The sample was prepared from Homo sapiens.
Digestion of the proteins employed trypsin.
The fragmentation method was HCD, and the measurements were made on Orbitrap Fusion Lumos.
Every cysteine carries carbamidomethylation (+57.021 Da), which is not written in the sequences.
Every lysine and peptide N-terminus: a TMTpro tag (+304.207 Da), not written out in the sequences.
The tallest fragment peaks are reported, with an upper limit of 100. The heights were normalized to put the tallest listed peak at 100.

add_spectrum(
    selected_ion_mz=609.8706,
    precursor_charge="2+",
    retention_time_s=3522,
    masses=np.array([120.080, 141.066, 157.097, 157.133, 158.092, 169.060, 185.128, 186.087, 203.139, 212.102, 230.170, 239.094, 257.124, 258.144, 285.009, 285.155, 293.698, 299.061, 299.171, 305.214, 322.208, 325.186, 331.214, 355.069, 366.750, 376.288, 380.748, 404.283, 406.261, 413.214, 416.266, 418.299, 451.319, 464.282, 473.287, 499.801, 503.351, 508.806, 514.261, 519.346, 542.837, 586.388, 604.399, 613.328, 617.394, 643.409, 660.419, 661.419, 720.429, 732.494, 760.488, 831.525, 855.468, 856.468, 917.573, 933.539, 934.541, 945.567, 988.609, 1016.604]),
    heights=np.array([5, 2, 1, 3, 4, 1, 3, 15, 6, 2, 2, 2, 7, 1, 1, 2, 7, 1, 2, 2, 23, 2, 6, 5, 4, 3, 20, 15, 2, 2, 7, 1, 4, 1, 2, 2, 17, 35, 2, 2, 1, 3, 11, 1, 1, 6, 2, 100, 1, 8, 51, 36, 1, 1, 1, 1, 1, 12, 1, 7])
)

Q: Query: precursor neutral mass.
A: The expression (m/z − 1.00728) × 2 evaluates to 1217.727 Da.

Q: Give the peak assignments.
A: 203.139 = y2 | 404.283 = b1 | 503.351 = b2 | 604.399 = b3 | 661.419 = b4 | 760.488 = b5 | 831.525 = b6 | 945.567 = b7 | 1016.604 = b8 | 185.128 = y2-H2O | 586.388 = b3-H2O | 643.409 = b4-H2O | 376.288 = a1 | 732.494 = a5 | 917.573 = a7 | 988.609 = a8 | 157.097 = internal-GV | 158.092 = internal-AN-CO | 186.087 = internal-AN | 257.124 = internal-ANA | 258.144 = internal-VTG | 285.155 = internal-VAN | 299.171 = internal-NAL | 305.214 = intact tag

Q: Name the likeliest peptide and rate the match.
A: {"VVTGVANALA": "99%"}

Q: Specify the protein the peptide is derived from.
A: Hemoglobin fetal subunit beta (P02081, Bos taurus), residues 132 to 141.